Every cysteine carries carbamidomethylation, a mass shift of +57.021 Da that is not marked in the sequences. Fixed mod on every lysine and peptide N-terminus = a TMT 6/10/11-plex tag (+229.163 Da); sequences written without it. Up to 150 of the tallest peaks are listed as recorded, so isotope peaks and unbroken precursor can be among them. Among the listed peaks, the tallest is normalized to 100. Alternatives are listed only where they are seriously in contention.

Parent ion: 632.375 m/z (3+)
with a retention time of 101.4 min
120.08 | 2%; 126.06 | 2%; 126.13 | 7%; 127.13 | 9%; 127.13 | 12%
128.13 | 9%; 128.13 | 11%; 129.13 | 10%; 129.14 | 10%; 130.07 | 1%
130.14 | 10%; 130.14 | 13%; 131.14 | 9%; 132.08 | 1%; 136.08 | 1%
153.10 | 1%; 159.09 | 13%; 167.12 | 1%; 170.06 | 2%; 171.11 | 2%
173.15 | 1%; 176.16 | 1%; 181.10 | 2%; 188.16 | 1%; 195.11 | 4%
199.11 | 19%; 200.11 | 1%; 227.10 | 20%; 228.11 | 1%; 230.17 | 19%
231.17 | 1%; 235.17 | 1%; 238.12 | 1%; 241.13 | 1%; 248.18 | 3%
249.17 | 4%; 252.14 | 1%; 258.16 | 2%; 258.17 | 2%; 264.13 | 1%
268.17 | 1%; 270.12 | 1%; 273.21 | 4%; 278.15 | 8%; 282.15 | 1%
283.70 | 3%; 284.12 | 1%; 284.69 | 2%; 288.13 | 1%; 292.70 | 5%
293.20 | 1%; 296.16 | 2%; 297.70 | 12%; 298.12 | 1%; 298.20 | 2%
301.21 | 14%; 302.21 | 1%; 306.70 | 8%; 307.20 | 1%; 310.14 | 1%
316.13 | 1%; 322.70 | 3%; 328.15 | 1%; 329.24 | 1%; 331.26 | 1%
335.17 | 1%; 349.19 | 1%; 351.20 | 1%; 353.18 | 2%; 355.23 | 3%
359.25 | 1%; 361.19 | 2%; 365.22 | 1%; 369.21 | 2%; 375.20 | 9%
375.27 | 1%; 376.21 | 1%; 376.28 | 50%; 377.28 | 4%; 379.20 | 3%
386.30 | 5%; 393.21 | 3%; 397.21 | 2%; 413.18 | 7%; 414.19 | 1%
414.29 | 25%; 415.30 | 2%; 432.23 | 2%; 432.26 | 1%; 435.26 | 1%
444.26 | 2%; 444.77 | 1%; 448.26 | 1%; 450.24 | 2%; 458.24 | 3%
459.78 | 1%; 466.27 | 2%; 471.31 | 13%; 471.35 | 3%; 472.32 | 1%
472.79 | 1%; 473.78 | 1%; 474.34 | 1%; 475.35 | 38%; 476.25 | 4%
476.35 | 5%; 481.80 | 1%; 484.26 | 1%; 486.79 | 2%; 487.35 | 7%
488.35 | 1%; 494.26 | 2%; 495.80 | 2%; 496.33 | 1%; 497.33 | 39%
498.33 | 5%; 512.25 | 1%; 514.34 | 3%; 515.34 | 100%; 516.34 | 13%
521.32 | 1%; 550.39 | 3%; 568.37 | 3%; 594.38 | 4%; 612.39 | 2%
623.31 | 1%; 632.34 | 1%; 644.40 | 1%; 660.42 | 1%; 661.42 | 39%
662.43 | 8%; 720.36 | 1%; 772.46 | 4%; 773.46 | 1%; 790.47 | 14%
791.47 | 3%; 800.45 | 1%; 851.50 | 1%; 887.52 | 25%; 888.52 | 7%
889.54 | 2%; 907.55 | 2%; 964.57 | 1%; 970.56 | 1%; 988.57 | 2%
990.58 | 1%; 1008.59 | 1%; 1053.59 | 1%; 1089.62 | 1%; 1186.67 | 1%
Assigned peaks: 376.28 y1 +K, 475.35 y2 +V, 661.42 y3 +W, 790.47 y4 +E, 887.52 y5 +P, 444.26 y5 2+, 988.57 y6 +T, 1089.62 y7 +T, 1186.67 y8 +P, 301.21 b1 +A, 414.29 b2 +L, 515.34 b3 +T, 612.39 b4 +P, 907.55 b7 +PPT, 1008.59 b8 +T, 359.25 y1-NH3, 644.40 y3-NH3, 322.70 y3-NH3 2+, 772.46 y4-H2O, 435.26 y5-H2O 2+, 970.56 y6-H2O, 497.33 b3-H2O, 594.38 b4-H2O, 990.58 b8-H2O, 273.21 a1, 386.30 a2, 487.35 a3, 167.12 internal PP-CO, 171.11 internal TP-CO, 181.10 internal TP-H2O, 195.11 internal PP, 199.11 internal TP, 227.10 internal PE, 278.15 internal TPP-H2O, 288.13 internal EW-CO, 296.16 internal TPP, 298.12 internal EW-H2O, 310.14 internal TPE-H2O, 316.13 internal EW, 328.15 internal TPE, 393.21 internal TPPP, 397.21 internal PPTT, 413.18 internal PEW, 494.26 internal PPPTT, 512.25 internal PEWV, 623.31 internal PPTTPE, 159.09 Imm-W, 230.17 intact tag, 126.13 reporter ion, 127.13 reporter ion, 127.13 reporter ion, 128.13 reporter ion, 128.13 reporter ion, 129.13 reporter ion, 129.14 reporter ion, 130.14 reporter ion, 130.14 reporter ion, 131.14 reporter ion, 200.11 internal TP 13C, 228.11 internal PE 13C, 231.17 intact tag 13C, 302.21 b1 13C, 377.28 y1 13C, 414.19 internal PEW 13C, 415.30 b2 13C, 444.77 y5 2+ 13C, 476.35 y2 13C, 488.35 a3 13C, 498.33 b3-H2O 13C, 516.34 b3 13C, 662.43 y3 13C, 773.46 y4-H2O 13C, 791.47 y4 13C, 888.52 y5 13C
Sequence: ALTPPPTTPEWVK
Est. probability: 0.99
PTMs: only the fixed ones
Molecular formula: C84[13C]8H145N17[15N]2O23
Bonds covered: 12 of 12
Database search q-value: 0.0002
Observed mass: 1894.103 Da
Cleavage: one end was not made by the enzyme
Order taken from the database: none

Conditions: Origin (species): Mus musculus. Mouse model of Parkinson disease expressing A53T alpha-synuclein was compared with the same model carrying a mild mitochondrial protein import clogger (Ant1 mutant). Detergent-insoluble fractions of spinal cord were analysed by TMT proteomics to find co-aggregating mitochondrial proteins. Sample conditions: material: spinal cord, Triton X-100 insoluble fraction; extract: 0.5% Triton X-100 insoluble fraction. Enzyme used for proteolysis: trypsin. The data come from Orbitrap Fusion Lumos.